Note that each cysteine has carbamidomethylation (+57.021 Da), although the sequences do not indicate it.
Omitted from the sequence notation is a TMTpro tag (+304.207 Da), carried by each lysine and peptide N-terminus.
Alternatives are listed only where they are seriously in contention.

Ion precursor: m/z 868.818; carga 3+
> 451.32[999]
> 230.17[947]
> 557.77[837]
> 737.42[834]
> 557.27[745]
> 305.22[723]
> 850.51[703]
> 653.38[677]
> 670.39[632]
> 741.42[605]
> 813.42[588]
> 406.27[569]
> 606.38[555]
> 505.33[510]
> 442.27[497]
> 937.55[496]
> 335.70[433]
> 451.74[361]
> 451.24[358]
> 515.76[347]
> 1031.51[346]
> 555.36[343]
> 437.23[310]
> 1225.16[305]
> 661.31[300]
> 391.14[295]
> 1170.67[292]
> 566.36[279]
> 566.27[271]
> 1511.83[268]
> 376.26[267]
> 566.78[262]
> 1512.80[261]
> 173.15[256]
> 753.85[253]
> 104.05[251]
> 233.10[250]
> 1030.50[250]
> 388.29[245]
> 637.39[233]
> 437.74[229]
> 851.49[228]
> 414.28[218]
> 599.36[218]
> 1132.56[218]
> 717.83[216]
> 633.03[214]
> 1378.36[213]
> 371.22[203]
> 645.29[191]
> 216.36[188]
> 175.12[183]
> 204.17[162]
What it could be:
#1 TVTMISPEDEQKGEK [firm]
Modifications: only the fixed ones
Formula: C94[13C]21H193N21[15N]6O37S
Calculated mass: 2603.4298 Da
Intensity explained: 28%
Backbone bonds with an ion: 8 of 14
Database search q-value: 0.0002
Residues the ladder does not order: P7-K12, G13-E14
Matched peaks: y1 at 451.32; b4 at 737.42; intact tag at 305.22; b5 at 850.51; b1 at 406.27; b3 at 606.38; b2 at 505.33; b6 at 937.55; Imm-M at 104.05; y3 at 637.39
Probable co-eluting peptide: HLDACETMGNATAICSDK (3+, m/z 868.09): b2 at 555.36; y3 at 653.38; b3 at 670.39; b4 at 741.42; b6 at 1030.50

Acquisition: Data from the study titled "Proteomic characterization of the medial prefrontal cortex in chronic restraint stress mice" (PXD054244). Organism(s): Mus musculus. The sample: material: medial prefrontal cortex. The enzyme used for digestion was trypsin. MS/MS acquired on Orbitrap Fusion Lumos.